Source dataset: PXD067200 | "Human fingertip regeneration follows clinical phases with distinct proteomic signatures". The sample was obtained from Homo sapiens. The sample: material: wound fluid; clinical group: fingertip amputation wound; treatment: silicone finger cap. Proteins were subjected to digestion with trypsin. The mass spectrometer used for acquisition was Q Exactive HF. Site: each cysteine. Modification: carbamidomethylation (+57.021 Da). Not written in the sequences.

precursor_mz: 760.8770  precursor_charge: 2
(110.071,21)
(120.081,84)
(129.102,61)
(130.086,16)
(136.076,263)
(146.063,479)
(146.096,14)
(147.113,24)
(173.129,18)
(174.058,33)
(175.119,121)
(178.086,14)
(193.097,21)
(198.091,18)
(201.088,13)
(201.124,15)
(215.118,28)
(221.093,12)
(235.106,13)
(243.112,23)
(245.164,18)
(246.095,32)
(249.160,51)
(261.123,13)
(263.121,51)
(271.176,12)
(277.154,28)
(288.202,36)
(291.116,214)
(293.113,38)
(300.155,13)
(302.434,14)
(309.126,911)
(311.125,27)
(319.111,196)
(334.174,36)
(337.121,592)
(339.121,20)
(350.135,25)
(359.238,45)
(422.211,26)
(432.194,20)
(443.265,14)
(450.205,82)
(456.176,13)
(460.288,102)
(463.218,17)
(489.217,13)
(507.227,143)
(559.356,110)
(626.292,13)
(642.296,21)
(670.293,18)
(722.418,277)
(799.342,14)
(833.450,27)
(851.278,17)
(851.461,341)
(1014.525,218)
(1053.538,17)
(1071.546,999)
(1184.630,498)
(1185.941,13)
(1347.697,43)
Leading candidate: (+42.01)-MYLGYEYVTAIR 0.70
Precursor neutral mass: 1519.739 Da
Explained peaks:
175.119: y1
288.202: y2
359.238: y3
460.288: y4
559.356: y5
722.418: y6
851.461: y7
1014.525: y8
1071.546: y9
1184.630: y10
1347.697: y11
174.058: b1
337.121: b2
450.205: b3
507.227: b4
670.293: b5
271.176: y2-NH3
443.265: y4-NH3
833.450: y7-H2O
1053.538: y9-H2O
319.111: b2-H2O
432.194: b3-H2O
489.217: b4-H2O
146.063: a1
309.126: a2
422.211: a3
642.296: a5
173.129: int. VT-CO
193.097: int. GY-CO
201.124: int. VT
221.093: int. GY
249.160: int. YL-CO
277.154: int. YL
293.113: int. YE
334.174: int. YLG
350.135: int. GYE
456.176: int. YEY
463.218: int. LGYE
136.076: immonium Y